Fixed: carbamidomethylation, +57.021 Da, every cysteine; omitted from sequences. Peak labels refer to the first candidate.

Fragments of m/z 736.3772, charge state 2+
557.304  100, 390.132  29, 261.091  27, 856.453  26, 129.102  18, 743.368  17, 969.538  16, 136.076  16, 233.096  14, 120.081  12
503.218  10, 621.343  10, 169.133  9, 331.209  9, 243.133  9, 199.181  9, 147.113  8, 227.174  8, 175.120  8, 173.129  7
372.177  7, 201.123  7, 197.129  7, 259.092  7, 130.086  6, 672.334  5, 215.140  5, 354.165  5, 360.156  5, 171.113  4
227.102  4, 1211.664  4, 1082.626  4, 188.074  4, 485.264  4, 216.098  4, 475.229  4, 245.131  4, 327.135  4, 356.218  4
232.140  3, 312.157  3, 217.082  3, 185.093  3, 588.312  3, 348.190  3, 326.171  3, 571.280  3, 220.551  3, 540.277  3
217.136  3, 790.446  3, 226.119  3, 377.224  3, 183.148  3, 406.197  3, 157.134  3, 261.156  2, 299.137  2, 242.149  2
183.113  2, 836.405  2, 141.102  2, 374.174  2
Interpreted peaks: 175.120 y1 | 199.181 internal-LL-28 | 215.140 internal-EL-28 | 227.102 internal-PE | 227.174 internal-LL | 232.140 y2 | 233.096 a2 | 243.133 internal-EL | 259.092 internal-EE | 261.091 b2 | 326.171 internal-PEV | 331.209 y3 | 354.165 internal-EEL-18 | 356.218 internal-ELL | 372.177 internal-EEL | 390.132 b3 | 485.264 internal-EELL | 503.218 b4 | 540.277 y5-17 | 557.304 y5 | 672.334 y6 | 743.368 y7 | 856.453 y8 | 969.538 y9 | 1082.626 y10 | 1211.664 y11
Ranking:
- MEELLIADPEVGR (confident)
Elemental formula: C63H106N16O22S
Calculated monoisotopic mass: 1470.7388 Da
Mass error: +0.7 ppm
Measured neutral mass: 1470.740 Da

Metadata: Digestion: trypsin. Instrument used: Q Exactive. Fragmentation used: HCD.